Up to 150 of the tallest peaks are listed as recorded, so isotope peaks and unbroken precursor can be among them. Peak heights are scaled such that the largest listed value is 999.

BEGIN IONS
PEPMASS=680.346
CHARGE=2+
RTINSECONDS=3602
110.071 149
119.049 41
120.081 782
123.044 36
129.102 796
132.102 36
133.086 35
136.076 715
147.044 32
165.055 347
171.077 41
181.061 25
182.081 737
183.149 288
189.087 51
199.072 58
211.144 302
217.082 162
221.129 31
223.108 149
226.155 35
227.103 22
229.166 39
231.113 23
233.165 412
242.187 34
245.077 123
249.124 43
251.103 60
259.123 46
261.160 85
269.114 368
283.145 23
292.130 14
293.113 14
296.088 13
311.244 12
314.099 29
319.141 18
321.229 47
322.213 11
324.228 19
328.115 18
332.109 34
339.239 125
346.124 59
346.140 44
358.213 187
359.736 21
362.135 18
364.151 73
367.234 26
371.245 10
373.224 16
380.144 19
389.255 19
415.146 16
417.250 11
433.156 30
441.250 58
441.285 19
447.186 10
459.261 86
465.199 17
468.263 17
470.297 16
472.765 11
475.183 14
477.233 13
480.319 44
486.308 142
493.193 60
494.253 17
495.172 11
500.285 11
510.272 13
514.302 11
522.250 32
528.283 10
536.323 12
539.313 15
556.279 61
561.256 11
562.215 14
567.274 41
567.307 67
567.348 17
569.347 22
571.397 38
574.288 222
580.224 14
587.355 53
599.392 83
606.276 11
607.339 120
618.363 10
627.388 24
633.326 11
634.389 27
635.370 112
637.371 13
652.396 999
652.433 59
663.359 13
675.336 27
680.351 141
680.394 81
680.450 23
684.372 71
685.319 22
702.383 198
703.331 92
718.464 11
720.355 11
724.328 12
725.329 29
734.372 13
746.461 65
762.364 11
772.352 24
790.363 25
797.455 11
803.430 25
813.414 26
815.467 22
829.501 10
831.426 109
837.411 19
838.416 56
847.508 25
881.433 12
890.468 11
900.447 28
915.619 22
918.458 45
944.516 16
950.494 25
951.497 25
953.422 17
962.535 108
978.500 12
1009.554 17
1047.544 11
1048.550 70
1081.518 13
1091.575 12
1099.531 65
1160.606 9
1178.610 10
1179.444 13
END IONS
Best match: FIKPIFTDESY (99%)
Modifications: none
Intensity explained: 43%
Backbone bonds with an ion: 9 of 10
Source protein: Exosome complex component 10 (EXOSC10, Q01780)
Protein positions: 481-491
Interpreted peaks: imm F (120.081); imm Y (136.076); y1 (182.081); a2 (233.165); y2-H2O (251.103); b2 (261.160); y2 (269.114); internal DES-H2O (314.099); internal TDE-H2O (328.115); internal DES (332.109); internal IKP (339.239); internal TDE (346.124); internal FTD-H2O (346.140); internal PIF (358.213); internal FTD (364.151); b3-H2O (371.245); y3-H2O (380.144); b3 (389.255); internal TDES (433.156); internal PIFT (459.261); b8-H2O^2 (472.765); internal IFTD (477.233); b4 (486.308); internal FTDE (493.193); y4-H2O (495.172); a5 (571.397); internal PIFTD (574.288); b5 (599.392); internal PIFTDE (703.331); a6 (718.464); b6 (746.461); b7-H2O (829.501); b7 (847.508); b8-H2O (944.516); y8-H2O (953.422); b8 (962.535); y9-H2O (1081.518); b9 (1091.575); y9 (1099.531); b10-H2O (1160.606); b10 (1178.610)

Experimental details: The material is from Homo sapiens. Sample conditions: material: lung tumor tissue; clinical group: non-small cell lung carcinoma; extract: MHC class I immunoprecipitation (W6/32), eluted peptides. Digestion protocol: none (no protease). The peptides were measured on orbitrap.